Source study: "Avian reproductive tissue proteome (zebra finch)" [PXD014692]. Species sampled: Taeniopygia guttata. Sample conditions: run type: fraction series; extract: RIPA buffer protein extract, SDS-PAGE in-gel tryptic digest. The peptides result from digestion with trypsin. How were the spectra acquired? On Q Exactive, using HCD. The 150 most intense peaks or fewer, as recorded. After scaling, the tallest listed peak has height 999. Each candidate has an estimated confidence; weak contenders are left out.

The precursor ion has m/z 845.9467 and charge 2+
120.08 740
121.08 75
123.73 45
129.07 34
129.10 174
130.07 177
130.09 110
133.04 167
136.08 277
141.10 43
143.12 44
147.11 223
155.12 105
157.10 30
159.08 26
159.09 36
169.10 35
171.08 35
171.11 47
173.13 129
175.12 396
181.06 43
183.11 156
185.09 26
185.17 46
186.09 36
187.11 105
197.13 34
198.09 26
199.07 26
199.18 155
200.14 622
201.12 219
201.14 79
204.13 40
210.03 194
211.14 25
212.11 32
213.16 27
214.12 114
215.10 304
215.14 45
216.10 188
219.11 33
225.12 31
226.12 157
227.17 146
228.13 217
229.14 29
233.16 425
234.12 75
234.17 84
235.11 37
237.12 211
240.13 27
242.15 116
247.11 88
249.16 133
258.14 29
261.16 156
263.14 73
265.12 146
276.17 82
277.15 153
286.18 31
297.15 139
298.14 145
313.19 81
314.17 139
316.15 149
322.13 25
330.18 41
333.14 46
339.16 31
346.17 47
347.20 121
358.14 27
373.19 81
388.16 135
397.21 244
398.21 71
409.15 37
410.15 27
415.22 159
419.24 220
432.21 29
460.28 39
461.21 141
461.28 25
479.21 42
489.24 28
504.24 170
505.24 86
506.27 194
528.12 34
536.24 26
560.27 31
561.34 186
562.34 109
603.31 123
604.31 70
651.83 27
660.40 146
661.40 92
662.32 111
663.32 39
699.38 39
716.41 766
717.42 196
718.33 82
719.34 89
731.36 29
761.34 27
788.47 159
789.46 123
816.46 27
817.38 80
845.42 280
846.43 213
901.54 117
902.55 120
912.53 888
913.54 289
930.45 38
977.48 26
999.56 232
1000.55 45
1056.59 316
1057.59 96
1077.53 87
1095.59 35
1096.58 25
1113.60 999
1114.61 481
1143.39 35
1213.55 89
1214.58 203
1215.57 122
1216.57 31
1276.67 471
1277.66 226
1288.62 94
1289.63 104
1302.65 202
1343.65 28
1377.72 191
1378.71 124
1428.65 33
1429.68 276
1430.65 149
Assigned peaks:
- 175.12: y1 +R
- 419.24: y3 +PF
- 506.27: y4 +S
- 716.41: y6 +PL
- 912.53: y8 +PV
- 999.56: y9 +S
- 1056.59: y10 +G
- 1113.60: y11 +G
- 1276.67: y12 +Y
- 1377.72: y13 +T
- 215.10: b2 +VD
- 314.17: b3 +V
- 415.22: b4 +T
- 699.38: y6-NH3
- 1095.59: y11-H2O
- 1096.58: y11-NH3
- 397.21: b4-H2O
- 560.27: b5-H2O
- 187.11: a2
- 286.18: a3
- 157.10: internal-SP-CO
- 173.13: internal-VT-CO
- 183.11: internal-VT-H2O
- 185.09: internal-SP
- 197.13: internal-PV
- 201.12: internal-VT
- 211.14: internal-PL
- 237.12: internal-TY-CO
- 247.11: internal-TY-H2O
- 265.12: internal-TY
- 298.14: internal-DVT-H2O
- 316.15: internal-DVT
- 479.21: internal-DVTY
- 120.08: immonium F
- 136.08: immonium Y
- 121.08: immonium F iso1
- 717.42: y6 iso1
- 913.54: y8 iso1
- 1057.59: y10 iso1
- 1114.61: y11 iso1
- 1277.66: y12 iso1
First choice: VDVTYGGSPVPLSPFR (99%)
Formula: C78H119N19O23 | Calculated mass: 1689.8726 Da | Precursor error: +3.7 ppm | Measured neutral mass: 1689.879 Da | Residues the ladder does not order: V1-D2, P9-V10, P11-L12, P14-F15